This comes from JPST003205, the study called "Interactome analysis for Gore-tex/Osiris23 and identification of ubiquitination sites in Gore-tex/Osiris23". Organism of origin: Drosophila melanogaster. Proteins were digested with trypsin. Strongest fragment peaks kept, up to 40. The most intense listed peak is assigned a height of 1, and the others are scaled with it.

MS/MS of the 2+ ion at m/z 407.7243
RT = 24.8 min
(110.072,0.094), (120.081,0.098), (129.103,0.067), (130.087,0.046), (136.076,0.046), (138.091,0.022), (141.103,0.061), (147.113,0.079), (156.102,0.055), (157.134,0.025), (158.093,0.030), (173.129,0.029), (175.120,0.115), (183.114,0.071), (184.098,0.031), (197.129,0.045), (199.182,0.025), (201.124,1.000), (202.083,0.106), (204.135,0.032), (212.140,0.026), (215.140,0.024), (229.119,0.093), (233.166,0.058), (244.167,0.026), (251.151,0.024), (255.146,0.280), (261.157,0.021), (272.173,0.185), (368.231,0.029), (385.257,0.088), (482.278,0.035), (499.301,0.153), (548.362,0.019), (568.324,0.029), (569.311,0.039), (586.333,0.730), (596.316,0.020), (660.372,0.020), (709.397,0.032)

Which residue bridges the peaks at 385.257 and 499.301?
The spacing of 114.044 matches asparagine (N), whose residue mass is 114.043.

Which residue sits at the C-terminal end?
R, that is, arginine.

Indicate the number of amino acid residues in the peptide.
Number of residues: 7.

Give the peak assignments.
y1-NH3+ at 158.09 | y1+ at 175.12 | a2+ at 201.12 | int SN at 202.08 | b2+ at 229.12 | y2-NH3+ at 255.15 | y2+ at 272.17 | y3-NH3+ at 368.23 | y3+ at 385.26 | y4-NH3+ at 482.28 | y4+ at 499.30 | y5-H2O+ at 568.32 | y5-NH3+ at 569.31 | y5+ at 586.33

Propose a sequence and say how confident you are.
DLSNLPR
ID confidence: confident
Alternative assignments: -

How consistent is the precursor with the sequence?
The m/z calculates to 407.7245, so the error is -0.5 ppm.

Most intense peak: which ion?
At m/z 201.124: a2+, corresponding to the first 2 residues (DL), charge 1+, minus CO.